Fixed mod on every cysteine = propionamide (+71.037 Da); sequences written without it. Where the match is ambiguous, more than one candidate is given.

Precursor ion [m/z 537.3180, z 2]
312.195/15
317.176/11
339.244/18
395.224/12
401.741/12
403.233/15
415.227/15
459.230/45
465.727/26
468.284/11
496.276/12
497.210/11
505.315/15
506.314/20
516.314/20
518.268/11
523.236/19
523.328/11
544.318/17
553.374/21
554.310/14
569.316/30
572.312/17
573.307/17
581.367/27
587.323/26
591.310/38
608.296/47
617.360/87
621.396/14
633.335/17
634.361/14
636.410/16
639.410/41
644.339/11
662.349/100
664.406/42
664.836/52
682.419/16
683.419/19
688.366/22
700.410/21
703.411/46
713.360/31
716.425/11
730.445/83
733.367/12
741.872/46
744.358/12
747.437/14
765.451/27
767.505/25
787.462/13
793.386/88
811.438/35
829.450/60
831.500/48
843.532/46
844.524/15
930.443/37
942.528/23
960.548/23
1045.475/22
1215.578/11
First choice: LEKPITM(+15.99)LL
Estimated probability: 0.99
PTMs: oxidation on M7
Chemical formula: C49H88N10O14S
Monoisotopic mass: 1072.6202 Da
Error: +1.1 ppm
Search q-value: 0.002
From protein: Dihydrolipoyllysine-residue acetyltransferase component of pyruvate dehydrogenase complex, mitochondrial (DLAT, P10515)
Protein positions: 639-647
Specificity: one end was not made by the enzyme
Assigned peaks: 703.411 y(6), 831.500 y(7), 960.548 y(8), 468.284 b(4), 581.367 b(5), 682.419 b(6), 829.450 b(7), 415.227 b(7)(2+), 942.528 b(8), 639.410 y(6)-CH4SO, 767.505 y(7)-CH4SO, 664.406 b(6)-H2O, 765.451 b(7)-CH4SO, 811.438 b(7)-H2O, 553.374 a(5)

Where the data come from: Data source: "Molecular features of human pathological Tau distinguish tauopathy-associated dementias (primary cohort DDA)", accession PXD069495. organism=Homo sapiens. Conditions of this sample: material: cerebral cortex; clinical group: chronic traumatic encephalopathy; extract: sarkosyl-insoluble fraction. Proteins were subjected to digestion with trypsin. Instrument for these spectra: timsTOF Pro.